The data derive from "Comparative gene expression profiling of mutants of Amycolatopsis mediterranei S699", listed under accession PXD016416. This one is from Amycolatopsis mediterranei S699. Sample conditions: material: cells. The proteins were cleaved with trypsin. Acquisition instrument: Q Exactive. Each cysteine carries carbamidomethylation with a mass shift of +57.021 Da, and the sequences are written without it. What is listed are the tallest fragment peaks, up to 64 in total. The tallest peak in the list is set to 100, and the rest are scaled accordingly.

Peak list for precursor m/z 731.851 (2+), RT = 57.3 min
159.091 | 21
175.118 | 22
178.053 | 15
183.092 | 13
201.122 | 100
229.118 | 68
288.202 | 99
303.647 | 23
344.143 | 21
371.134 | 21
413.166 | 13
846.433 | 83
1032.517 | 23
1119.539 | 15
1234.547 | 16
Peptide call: DLDSWLGSWDIR 0.99
Molecular formula: C66H95N17O21; Intensity explained: 84%; From protein: Dihydroxy-acid dehydratase (ilvD, A0A9R0U763); Residues: 357-368; Order not fixed by the main ion series: D1-L2, L6-D10
Fragment annotation: {"imm. W": 159.09, "y1+": 175.12, "a2+": 201.12, "b2+": 229.12, "y2+": 288.20, "b3+": 344.14, "b4-H2O+": 413.17, "y7+": 846.43, "y8+": 1032.52, "y9+": 1119.54}